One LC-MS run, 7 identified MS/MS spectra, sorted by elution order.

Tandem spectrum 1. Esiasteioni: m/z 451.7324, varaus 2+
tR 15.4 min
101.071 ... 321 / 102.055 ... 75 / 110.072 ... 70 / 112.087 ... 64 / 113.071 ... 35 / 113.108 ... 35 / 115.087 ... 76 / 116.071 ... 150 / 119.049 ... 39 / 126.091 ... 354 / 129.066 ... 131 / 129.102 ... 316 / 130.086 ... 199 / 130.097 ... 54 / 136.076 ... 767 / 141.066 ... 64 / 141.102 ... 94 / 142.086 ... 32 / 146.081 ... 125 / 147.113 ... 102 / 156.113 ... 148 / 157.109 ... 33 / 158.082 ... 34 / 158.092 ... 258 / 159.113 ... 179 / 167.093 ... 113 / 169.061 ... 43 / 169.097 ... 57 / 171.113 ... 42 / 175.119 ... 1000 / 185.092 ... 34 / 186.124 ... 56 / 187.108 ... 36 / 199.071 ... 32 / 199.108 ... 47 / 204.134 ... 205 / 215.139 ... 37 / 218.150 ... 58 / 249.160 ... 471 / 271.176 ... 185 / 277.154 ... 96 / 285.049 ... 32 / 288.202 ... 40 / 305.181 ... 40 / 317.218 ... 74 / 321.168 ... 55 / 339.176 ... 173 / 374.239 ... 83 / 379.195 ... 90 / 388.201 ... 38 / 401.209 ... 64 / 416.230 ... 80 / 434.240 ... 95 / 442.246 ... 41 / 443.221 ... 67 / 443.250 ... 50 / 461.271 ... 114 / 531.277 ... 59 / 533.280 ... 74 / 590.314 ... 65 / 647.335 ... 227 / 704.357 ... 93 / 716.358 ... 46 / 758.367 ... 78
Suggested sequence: TPSGNVEAK
Match confidence: 90%
Modified residues: none; Explained intensity: 13%; Organism: Brugia malayi; Measured neutral mass: 901.450 Da
Peak labels: 129.10 -> y1-H2O, 130.09 -> y1-NH3, 147.11 -> y1, 704.36 -> y7, 102.06 -> imm. E, 443.22 -> p-NH3(2+), 401.21 -> y8(2+), 218.15 -> y2, 199.11 -> b2, 171.11 -> a2

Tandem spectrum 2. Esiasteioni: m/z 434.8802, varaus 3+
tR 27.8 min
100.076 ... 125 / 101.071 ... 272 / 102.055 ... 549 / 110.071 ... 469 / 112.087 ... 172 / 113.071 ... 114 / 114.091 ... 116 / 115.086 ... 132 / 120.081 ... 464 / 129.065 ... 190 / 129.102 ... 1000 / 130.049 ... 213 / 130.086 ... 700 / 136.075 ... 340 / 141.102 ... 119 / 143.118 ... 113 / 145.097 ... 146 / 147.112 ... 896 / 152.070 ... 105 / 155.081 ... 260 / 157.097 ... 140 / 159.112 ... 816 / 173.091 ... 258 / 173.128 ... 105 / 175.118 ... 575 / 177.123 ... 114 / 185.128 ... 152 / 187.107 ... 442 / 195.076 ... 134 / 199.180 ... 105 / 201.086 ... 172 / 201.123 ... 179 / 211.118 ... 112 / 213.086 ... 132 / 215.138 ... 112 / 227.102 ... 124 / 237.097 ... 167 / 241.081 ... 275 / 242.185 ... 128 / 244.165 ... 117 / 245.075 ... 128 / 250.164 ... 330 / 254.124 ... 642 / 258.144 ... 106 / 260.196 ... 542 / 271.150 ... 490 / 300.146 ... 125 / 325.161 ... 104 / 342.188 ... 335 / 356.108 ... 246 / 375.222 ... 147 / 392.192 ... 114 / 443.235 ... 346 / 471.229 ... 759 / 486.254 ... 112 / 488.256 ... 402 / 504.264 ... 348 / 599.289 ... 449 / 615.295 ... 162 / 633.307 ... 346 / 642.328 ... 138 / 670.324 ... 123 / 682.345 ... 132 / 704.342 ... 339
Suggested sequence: NRAEQAEEDLK
Match confidence: 99%
Modified residues: none; Explained intensity: 52%; Measured neutral mass: 1301.619 Da
Peak labels: 129.10 -> y1-H2O, 147.11 -> y1, 471.23 -> b4, 130.09 -> y1-NH3, 254.12 -> b2-NH3, 102.06 -> imm. E, 260.20 -> y2, 271.15 -> b2, 599.29 -> b5, 504.26 -> y4, 443.24 -> a4, 633.31 -> y5, 704.34 -> y6, 342.19 -> b3, 101.07 -> imm. Q, 112.09 -> imm. R-NH3, 615.30 -> y5-H2O, 375.22 -> y3, 642.33 -> a6, 242.19 -> y2-H2O, 300.15 -> b5(2+), 670.32 -> b6, 486.25 -> y4-H2O, 325.16 -> b3-NH3

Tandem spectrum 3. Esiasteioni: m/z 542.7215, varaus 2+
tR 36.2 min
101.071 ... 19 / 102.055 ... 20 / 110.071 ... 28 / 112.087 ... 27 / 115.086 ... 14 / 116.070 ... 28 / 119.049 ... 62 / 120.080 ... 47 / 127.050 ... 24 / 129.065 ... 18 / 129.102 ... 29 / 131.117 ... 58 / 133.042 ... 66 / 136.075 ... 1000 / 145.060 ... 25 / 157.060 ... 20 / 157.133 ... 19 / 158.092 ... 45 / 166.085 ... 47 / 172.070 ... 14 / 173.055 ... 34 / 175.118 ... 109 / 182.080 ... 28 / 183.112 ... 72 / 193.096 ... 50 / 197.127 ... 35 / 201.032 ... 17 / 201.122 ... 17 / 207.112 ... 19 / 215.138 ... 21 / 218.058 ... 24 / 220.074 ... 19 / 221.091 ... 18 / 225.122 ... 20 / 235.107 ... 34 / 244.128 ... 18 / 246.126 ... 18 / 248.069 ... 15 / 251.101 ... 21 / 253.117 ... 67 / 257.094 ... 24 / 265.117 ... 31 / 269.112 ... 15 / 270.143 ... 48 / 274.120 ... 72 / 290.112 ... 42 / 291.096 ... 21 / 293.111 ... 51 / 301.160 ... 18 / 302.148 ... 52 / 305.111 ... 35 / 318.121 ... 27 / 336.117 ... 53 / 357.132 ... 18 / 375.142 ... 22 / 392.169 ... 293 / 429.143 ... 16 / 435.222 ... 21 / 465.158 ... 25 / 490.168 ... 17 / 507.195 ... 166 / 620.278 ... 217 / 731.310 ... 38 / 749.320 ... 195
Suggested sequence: DGYELDGC[Carbamidomethyl]R
Match confidence: 99%
Modified residues: carbamidomethylation on C8; Explained intensity: 68%; Organism: Brugia malayi; Measured neutral mass: 1083.428 Da
Peak labels: 136.08 -> imm. Y, 392.17 -> y3, 620.28 -> y5, 749.32 -> y6, 507.20 -> y4, 175.12 -> y1, 133.04 -> imm. C(cam), 336.12 -> b3, 293.11 -> internal YE, 193.10 -> internal GY-CO, 158.09 -> y1-NH3, 731.31 -> y6-H2O, 173.06 -> b2, 265.12 -> internal YE-CO, 112.09 -> imm. R-NH3, 318.12 -> y2-NH3, 465.16 -> b4, 145.06 -> a2, 218.06 -> internal GC[Carbamidomethyl], 375.14 -> y3-NH3, 102.06 -> imm. E, 221.09 -> internal GY, 490.17 -> y4-NH3

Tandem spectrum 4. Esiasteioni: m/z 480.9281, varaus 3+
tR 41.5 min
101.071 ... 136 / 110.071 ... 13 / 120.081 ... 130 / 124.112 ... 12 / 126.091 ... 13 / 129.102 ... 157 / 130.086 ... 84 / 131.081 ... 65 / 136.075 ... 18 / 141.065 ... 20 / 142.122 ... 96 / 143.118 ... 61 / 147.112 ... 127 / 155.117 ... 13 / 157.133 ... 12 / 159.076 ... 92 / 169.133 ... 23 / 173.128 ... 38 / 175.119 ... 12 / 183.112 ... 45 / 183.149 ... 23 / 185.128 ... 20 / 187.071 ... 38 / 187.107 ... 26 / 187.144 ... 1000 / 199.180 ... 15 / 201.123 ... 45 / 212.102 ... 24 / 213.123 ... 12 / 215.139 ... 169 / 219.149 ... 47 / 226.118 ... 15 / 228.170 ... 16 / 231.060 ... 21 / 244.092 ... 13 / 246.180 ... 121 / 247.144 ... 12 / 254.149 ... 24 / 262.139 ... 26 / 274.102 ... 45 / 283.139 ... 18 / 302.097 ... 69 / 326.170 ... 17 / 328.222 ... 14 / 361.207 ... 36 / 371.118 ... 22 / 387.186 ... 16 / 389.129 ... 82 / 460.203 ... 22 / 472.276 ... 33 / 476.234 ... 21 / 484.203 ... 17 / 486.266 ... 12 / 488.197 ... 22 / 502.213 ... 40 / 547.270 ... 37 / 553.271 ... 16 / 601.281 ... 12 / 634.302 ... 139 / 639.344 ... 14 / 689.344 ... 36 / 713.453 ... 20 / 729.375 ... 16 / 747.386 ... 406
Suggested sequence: IDKPNALGEDQLK
Match confidence: 90%
Modified residues: none; Explained intensity: 15%; Organism: Brugia malayi; Measured neutral mass: 1439.762 Da
Peak labels: 129.10 -> y1-H2O, 101.07 -> imm. Q, 147.11 -> y1, 130.09 -> y1-NH3, 201.12 -> a2, 689.34 -> y6, 639.34 -> b6
Likely co-fragmented peptide: TILSADDVK (2+), giving 215.14 -> b2, 246.18 -> y2, 328.22 -> b3, 361.21 -> y3, 476.23 -> y4, 547.27 -> y5, 634.30 -> y6, 747.39 -> y7

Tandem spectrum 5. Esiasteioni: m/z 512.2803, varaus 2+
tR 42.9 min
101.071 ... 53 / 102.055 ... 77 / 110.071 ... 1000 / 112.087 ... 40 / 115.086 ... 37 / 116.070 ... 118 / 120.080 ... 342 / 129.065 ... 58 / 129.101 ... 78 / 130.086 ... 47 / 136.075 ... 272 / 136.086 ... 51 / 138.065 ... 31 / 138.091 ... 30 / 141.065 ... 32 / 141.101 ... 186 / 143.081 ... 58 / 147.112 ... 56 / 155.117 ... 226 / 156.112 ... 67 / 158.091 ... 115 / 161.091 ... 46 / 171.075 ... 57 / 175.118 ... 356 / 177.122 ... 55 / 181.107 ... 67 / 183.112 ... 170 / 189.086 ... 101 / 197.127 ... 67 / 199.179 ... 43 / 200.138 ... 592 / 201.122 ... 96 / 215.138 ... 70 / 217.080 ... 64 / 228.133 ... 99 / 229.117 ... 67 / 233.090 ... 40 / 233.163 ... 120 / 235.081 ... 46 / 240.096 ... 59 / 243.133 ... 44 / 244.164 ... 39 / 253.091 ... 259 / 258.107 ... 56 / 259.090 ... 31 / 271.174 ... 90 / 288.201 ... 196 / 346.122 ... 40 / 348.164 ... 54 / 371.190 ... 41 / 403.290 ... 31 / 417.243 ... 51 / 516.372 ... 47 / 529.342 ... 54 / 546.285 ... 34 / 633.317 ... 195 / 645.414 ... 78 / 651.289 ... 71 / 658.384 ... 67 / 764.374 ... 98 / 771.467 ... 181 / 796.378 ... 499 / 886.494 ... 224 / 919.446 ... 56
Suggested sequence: HDIEQILR
Match confidence: 99%
Modified residues: none; Explained intensity: 37%; Organism: Brugia malayi; Measured neutral mass: 1022.546 Da
Peak labels: 110.07 -> imm. H, 175.12 -> y1, 253.09 -> b2, 886.49 -> y7, 288.20 -> y2, 771.47 -> y6, 158.09 -> y1-NH3, 271.17 -> y2-NH3, 102.06 -> imm. E, 658.38 -> y5, 348.16 -> b3-H2O, 529.34 -> y4, 101.07 -> imm. Q, 235.08 -> b2-H2O, 371.19 -> internal IEQ, 112.09 -> imm. R-NH3

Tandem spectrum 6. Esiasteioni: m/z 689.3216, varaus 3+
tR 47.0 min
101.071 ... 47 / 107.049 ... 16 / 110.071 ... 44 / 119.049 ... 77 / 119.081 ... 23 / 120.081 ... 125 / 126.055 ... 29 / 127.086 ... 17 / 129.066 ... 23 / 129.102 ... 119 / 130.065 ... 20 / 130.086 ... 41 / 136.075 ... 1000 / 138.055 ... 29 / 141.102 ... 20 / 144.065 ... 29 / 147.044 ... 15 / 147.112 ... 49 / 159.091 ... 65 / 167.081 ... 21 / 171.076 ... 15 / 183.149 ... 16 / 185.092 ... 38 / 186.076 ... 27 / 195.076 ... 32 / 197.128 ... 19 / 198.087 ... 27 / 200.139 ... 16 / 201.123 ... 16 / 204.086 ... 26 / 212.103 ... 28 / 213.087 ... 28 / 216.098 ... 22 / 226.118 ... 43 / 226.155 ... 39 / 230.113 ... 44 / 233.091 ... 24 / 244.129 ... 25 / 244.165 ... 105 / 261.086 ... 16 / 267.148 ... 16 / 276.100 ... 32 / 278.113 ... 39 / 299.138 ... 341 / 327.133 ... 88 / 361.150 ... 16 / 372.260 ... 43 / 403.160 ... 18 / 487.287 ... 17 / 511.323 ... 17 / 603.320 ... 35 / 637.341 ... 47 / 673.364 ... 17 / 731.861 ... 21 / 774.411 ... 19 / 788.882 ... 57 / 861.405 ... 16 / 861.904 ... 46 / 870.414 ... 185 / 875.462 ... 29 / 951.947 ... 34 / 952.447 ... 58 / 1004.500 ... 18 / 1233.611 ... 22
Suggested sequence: YYYNTQTQETTWDKPK
Match confidence: 99%
Modified residues: none; Explained intensity: 73%; Organism: Brugia malayi; Measured neutral mass: 2064.943 Da
Peak labels: 136.08 -> imm. Y, 299.14 -> a2, 870.41 -> y14(2+), 129.10 -> y1-H2O, 244.17 -> y2, 327.13 -> b2, 159.09 -> imm. W, 952.45 -> y15(2+)+i, 788.88 -> y13(2+), 147.11 -> y1, 101.07 -> imm. Q, 861.90 -> y14-NH3(2+), 230.11 -> internal TQ, 372.26 -> y3, 130.09 -> y1-NH3, 278.11 -> internal YN, 226.16 -> y2-H2O, 951.95 -> y15(2+), 875.46 -> y7, 212.10 -> internal TQ-H2O, 198.09 -> internal NT-H2O, 244.13 -> internal DK, 216.10 -> internal NT, 1233.61 -> y10, 731.86 -> y12(2+), 774.41 -> y6, 403.16 -> internal TWD, 1004.50 -> y8, 673.36 -> y5, 487.29 -> y4, 861.41 -> y14-H2O(2+)

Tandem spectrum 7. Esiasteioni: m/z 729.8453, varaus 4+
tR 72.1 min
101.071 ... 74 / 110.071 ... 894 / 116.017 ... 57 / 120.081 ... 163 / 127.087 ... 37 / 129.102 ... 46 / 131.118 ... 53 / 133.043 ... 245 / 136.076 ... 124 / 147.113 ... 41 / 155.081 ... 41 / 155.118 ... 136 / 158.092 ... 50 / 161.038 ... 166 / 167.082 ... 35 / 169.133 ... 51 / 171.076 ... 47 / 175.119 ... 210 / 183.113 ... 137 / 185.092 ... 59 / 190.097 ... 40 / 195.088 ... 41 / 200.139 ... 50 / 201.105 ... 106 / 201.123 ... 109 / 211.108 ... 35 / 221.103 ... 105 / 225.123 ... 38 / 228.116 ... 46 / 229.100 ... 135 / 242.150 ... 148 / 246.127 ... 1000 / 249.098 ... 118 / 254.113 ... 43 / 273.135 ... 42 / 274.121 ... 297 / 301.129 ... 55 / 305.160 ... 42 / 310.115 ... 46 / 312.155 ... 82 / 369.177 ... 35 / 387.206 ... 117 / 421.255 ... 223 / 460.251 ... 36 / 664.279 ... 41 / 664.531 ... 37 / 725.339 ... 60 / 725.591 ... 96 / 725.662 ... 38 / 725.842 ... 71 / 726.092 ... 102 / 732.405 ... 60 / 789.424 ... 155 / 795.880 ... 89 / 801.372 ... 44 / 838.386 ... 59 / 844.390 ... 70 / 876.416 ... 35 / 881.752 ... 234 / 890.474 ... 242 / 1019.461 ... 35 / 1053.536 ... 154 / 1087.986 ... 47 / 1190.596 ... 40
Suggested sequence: C[Carbamidomethyl]LLQVQHGDSTSPSSEHYTGPVDVFR
Match confidence: 99%
Modified residues: carbamidomethylation on C1; Explained intensity: 75%; Organism: Brugia malayi; Measured neutral mass: 2915.352 Da
Peak labels: 246.13 -> a2, 110.07 -> imm. H, 274.12 -> b2, 133.04 -> a1, 890.47 -> y8, 881.75 -> y24(3+), 421.26 -> y3, 175.12 -> y1, 120.08 -> imm. F, 789.42 -> y7, 1053.54 -> y9, 242.15 -> internal LQ, 136.08 -> imm. Y, 387.21 -> b3, 726.09 -> p-NH3(4+)+2i, 725.59 -> p-NH3(4+), 795.88 -> y14(2+), 312.16 -> internal PVD, 101.07 -> imm. Q, 725.84 -> p-NH3(4+)+i, 732.41 -> y6, 725.34 -> p-H2O(4+), 185.09 -> internal SP, 301.13 -> internal HY, 158.09 -> y1-NH3, 1087.99 -> y20(2+), 310.12 -> internal HGD, 801.37 -> y22(3+), 273.14 -> internal HY-CO, 305.16 -> y2-NH3, 195.09 -> internal HG, 155.08 -> internal GP, 1190.60 -> y10, 725.66 -> y20(3+), 127.09 -> internal GP-CO, 167.08 -> internal SP-H2O, 1019.46 -> y19(2+), 369.18 -> internal GPVD

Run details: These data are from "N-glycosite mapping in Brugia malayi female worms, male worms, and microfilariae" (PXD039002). Taxonomy: Brugia malayi. Worm lysis in SDS/DTT, FASP trypsin digestion, optional Fbs1-GYR N-glycopeptide enrichment, PNGase F deglycosylation in 18O water; nanoLC C18 (Aurora 25 cm) 180 min gradient, Q Exactive, top-10 stepped-energy HCD, technical triplicates. Experimental condition: material: microfilariae; time: microfilariae; treatment: PNGase F deglycosylation in 18O water; extract: total tryptic peptides (no enrichment). The proteins had been digested by trypsin. The fragmentation method was HCD, and the measurements were made on Q Exactive.